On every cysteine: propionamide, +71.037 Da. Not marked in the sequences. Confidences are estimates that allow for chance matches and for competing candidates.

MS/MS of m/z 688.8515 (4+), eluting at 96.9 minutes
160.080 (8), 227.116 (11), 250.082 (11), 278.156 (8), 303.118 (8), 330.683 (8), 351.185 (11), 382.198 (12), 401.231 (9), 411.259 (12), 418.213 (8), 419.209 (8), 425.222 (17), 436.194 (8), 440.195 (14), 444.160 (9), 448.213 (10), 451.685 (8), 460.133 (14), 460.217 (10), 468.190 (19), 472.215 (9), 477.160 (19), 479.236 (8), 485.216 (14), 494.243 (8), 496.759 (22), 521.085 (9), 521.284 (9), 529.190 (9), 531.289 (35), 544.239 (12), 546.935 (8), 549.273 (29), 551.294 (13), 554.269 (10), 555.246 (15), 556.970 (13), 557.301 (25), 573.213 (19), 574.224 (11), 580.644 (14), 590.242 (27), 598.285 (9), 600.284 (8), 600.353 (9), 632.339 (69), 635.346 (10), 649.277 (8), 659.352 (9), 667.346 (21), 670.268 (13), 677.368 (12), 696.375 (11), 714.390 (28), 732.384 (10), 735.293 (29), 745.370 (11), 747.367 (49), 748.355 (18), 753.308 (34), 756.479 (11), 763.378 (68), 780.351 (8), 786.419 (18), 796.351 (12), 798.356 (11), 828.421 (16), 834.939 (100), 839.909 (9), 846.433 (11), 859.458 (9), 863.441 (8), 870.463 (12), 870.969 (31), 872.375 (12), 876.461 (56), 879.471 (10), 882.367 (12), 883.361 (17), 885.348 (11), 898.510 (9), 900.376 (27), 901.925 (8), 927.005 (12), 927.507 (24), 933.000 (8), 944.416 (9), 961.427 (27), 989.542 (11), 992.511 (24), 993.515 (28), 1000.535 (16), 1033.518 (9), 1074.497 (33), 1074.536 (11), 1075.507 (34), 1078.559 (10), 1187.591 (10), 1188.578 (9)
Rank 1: QCCLYFIAPSGHGLKPLDIEFMK (0.99)
PTMs: only the fixed ones
Formula: C126H194N30O33S3
Calculated monoisotopic mass: 2751.3587 Da
Mass error: +6.6 ppm
Matched intensity: 37%
Cleavages seen: 14 of 22
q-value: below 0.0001
Specificity: one end was not made by the enzyme
Fragment assignments:
mz,ion
834.939,y15++
753.308,b5
735.293,b5-H2O
714.390,y12++
993.515,y8 M+1
900.376,b6
590.242,b4
557.301,y15+++ M+1
927.507,y17++ M+1
992.511,y8
496.759,y8++
667.346,y5
573.213,b4-NH3
477.160,b3
786.419,y14++
883.361,b6-NH3
425.222,y3
1000.535,y18++
580.644,y16+++
460.133,b3-NH3
556.970,y15+++
927.005,y17++
872.375,a6
870.463,y16++
882.367,b6-H2O
554.269,y4
303.118,b2
278.156,y2
436.194,int(PSGHG)

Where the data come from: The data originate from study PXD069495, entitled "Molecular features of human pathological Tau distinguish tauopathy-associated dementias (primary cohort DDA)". The sample was prepared from Homo sapiens. For digestion, trypsin was used. Analysis was carried out on timsTOF Pro.